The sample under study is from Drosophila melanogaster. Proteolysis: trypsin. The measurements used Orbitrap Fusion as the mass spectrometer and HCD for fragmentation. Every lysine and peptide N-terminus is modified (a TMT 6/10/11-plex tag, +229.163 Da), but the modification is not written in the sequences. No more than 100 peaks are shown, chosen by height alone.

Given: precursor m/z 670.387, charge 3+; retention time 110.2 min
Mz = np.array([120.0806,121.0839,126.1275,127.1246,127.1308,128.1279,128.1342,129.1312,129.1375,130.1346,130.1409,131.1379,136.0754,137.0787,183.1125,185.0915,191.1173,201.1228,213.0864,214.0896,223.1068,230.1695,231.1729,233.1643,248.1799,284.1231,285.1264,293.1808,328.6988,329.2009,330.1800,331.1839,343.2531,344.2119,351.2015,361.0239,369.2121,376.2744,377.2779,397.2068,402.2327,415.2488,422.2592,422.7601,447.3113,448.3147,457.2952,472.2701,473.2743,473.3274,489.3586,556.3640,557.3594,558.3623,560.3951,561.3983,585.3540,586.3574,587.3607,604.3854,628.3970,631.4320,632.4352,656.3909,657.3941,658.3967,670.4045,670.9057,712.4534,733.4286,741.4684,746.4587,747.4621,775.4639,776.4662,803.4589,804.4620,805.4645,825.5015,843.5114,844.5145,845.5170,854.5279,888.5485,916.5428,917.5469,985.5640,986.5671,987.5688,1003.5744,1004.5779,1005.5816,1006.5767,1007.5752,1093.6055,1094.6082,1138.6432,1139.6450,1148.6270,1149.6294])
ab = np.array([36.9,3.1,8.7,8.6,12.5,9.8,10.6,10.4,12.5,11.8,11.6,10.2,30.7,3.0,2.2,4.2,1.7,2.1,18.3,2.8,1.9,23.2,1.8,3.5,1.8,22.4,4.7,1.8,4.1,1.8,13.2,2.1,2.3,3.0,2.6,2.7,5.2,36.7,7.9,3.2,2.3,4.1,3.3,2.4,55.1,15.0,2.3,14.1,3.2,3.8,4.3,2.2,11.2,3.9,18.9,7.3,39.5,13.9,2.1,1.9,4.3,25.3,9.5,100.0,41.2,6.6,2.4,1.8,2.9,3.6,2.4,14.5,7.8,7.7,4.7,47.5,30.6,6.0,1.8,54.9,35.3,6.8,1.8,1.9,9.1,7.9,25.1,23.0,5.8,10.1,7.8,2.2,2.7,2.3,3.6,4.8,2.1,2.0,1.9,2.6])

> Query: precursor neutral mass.
2008.139 Da [(m/z − 1.00728) × 3].

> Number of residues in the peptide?
Peptide length = 16 residues.

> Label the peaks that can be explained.
376.2744 -> y1+ | 447.3113 -> y2+ | 560.3951 -> y3+ | 631.4320 -> y4+ | 746.4587 -> y5+ | 843.5114 -> y6+ | 422.2592 -> y6++ | 1006.5767 -> y7+ | 1093.6055 -> y8+ | 344.2119 -> b2+ | 415.2488 -> b3+ | 472.2701 -> b4+ | 585.3540 -> b5+ | 656.3909 -> b6+ | 803.4589 -> b7+ | 916.5428 -> b8+ | 1003.5744 -> b9+ | 825.5015 -> y6-H2O+ | 985.5640 -> b9-H2O+ | 1148.6270 -> b10-H2O+ | 557.3594 -> a5+ | 628.3970 -> a6+ | 775.4639 -> a7+ | 888.5485 -> a8+ | 183.1125 -> int. IS-H2O | 185.0915 -> int. PD-CO | 201.1228 -> int. IS | 213.0864 -> int. PD | 284.1231 -> int. PDA | 397.2068 -> int. PDAI | 120.0806 -> immonium F | 136.0754 -> immonium Y | 230.1695 -> cleaved tag | 126.1275 -> tag reporter | 127.1246 -> tag reporter | 127.1308 -> tag reporter | 128.1279 -> tag reporter | 128.1342 -> tag reporter | 129.1312 -> tag reporter | 129.1375 -> tag reporter | 130.1346 -> tag reporter | 130.1409 -> tag reporter | 131.1379 -> tag reporter | 121.0839 -> immonium F iso1 | 137.0787 -> immonium Y iso1 | 214.0896 -> int. PD iso1 | 231.1729 -> cleaved tag iso1 | 285.1264 -> int. PDA iso1 | 377.2779 -> y1+ iso1 | 422.7601 -> y6++ iso1 | 448.3147 -> y2+ iso1 | 473.2743 -> b4+ iso1 | 558.3623 -> a5+ iso1 | 561.3983 -> y3+ iso1 | 586.3574 -> b5+ iso1 | 587.3607 -> b5+ iso2 | 632.4352 -> y4+ iso1 | 657.3941 -> b6+ iso1 | 658.3967 -> b6+ iso2 | 747.4621 -> y5+ iso1 | 776.4662 -> a7+ iso1 | 804.4620 -> b7+ iso1 | 805.4645 -> b7+ iso2 | 844.5145 -> y6+ iso1 | 845.5170 -> y6+ iso2 | 917.5469 -> b8+ iso1 | 986.5671 -> b9-H2O+ iso1 | 987.5688 -> b9-H2O+ iso2 | 1004.5779 -> b9+ iso1 | 1005.5816 -> b9+ iso2 | 1007.5752 -> y7+ iso1 | 1094.6082 -> y8+ iso1 | 1149.6294 -> b10-H2O+ iso1

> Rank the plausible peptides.
GGAGLAFISYPDAIAK (0.99)

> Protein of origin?
Transporter (CG15279, B6CLF8), residues 386 to 401 (not unique: other genes encoding it, 2).